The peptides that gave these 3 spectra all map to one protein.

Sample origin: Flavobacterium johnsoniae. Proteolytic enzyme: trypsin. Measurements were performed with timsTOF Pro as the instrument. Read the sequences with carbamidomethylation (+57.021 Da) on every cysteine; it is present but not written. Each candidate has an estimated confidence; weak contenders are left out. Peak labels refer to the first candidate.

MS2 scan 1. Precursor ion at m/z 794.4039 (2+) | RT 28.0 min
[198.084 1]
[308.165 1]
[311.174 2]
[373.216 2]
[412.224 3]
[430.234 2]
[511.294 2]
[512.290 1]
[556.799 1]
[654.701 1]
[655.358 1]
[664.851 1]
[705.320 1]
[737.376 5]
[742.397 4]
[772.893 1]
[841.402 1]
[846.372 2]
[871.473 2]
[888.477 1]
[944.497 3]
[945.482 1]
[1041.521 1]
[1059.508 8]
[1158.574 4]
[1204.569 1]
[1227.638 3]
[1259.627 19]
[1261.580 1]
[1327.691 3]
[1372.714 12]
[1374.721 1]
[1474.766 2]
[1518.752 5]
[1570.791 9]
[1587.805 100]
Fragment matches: 944.497 = y7, 1059.508 = y8 +D, 1158.574 = y9 +V, 1259.627 = y10 +T, 1372.714 = y11 +I, 737.376 = y12²⁺ +T, 430.234 = b4, 846.372 = b8, 198.084 = b2-H2O, 311.174 = b3-H2O, 412.224 = b4-H2O, 511.294 = b5-H2O, 1587.805 = p
Sequence: NTITVDSDKLYYR
Conf.: firm, 99%

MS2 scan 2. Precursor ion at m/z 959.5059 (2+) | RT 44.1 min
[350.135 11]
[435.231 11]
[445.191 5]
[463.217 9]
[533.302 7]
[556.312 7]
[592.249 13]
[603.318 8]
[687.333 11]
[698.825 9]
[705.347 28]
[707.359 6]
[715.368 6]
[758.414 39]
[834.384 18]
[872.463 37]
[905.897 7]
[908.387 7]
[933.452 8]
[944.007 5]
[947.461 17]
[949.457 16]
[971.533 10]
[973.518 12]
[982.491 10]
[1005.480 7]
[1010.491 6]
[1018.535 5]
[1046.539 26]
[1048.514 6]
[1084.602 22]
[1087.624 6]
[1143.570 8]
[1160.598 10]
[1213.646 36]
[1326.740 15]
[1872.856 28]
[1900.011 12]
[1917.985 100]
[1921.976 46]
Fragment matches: 533.302 = y5, 758.414 = y7 +PQ, 872.463 = y8 +N, 971.533 = y9 +V, 1084.602 = y10 +I, 1213.646 = y11 +E, 1326.740 = y12 +I, 350.135 = b3 +FSD, 463.217 = b4 +L, 705.347 = b6 +EI, 834.384 = b7 +E, 947.461 = b8 +I, 1046.539 = b9 +V, 1160.598 = b10 +N, 687.333 = b6-H2O, 1143.570 = b10-NH3, 1917.985 = p, 445.191 = int(SDLE)
Sequence: FSDLEIEIVNPQGTTVR
Conf.: firm, 99%

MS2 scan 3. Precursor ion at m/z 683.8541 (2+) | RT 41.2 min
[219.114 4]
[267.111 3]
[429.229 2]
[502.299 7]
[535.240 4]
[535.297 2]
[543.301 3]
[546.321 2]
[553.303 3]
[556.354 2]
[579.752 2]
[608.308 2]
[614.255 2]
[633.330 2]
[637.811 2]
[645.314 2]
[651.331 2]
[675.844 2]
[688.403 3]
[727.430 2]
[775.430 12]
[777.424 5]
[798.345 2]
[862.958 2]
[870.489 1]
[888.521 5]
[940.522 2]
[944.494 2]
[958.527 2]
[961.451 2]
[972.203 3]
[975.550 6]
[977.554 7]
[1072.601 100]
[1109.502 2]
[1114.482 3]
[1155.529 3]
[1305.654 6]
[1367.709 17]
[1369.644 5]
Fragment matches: 502.299 = y4, 688.403 = y6 +SV, 775.430 = y7 +S, 888.521 = y8 +L, 975.550 = y9 +S, 1072.601 = y10 +P, 958.527 = y9-NH3
Sequence: YMPSLSSVLQNK
Conf.: firm, 99%

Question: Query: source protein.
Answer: Proprotein convertase, P (Fjoh_0798, A5FLU4).

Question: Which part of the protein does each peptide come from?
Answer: NTITVDSDKLYYR (35-47), YMPSLSSVLQNK (493-504), FSDLEIEIVNPQGTTVR (702-718).

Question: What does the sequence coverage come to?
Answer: They cover 5% of the protein, 42 of its 886 residues.